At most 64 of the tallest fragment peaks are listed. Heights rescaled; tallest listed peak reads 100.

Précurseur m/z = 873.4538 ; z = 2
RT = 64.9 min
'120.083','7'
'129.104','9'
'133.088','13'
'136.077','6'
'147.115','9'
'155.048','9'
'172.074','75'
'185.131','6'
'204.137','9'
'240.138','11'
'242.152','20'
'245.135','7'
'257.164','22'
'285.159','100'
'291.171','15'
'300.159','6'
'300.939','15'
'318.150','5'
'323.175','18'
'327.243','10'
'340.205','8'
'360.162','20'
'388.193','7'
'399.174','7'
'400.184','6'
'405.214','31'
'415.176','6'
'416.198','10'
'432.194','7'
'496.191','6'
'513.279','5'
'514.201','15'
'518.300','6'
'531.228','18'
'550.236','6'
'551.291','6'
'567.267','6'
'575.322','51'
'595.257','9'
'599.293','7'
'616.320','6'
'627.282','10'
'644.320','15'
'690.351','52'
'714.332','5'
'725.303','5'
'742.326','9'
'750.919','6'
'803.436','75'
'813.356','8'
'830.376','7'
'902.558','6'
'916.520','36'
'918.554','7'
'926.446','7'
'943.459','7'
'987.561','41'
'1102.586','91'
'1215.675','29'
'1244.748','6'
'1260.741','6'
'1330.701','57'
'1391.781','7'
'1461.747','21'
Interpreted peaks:
- b3, 285.159
- y11, 1102.586
- b2, 172.074
- y8, 803.436
- y13, 1330.701
- y7, 690.351
- y6, 575.322
- y10, 987.561
- y9, 916.520
- y4, 405.214
- y12, 1215.675
- a3, 257.164
- y14, 1461.747
- int LMD, 360.162
- b5, 531.228
- y3, 291.171
- b5-NH3, 514.201
- b6, 644.320
- b6-NH3, 627.282
- b4, 416.198
- y1, 147.115
- y1-H2O, 129.104
- b2-NH3, 155.048
- y2, 204.137
- b8-NH3, 813.356
- b9-NH3, 926.446
- int LM, 245.135
- b8, 830.376
- b9, 943.459
- b4-NH3, 399.174
- y5, 518.300
- int AI, 185.131
- int IDA, 300.159
- a6, 616.320
ID: GNLMDIDAIIDGLNSGK, probability 99%
Modifications: none | Elemental formula: C73H124N20O27S | Theoretical neutral mass: 1744.8665 Da | Explained intensity: 78% | Backbone bonds with an ion: 15 of 16 | Measured neutral mass: 1744.893 Da

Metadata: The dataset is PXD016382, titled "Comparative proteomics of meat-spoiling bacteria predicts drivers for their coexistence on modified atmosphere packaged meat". Conditions of this sample: material: bacterial cells; medium: meat simulation medium; time: exponential growth phase. Proteins were subjected to digestion with trypsin. Run on Q Exactive HF-X, fragmented with HCD.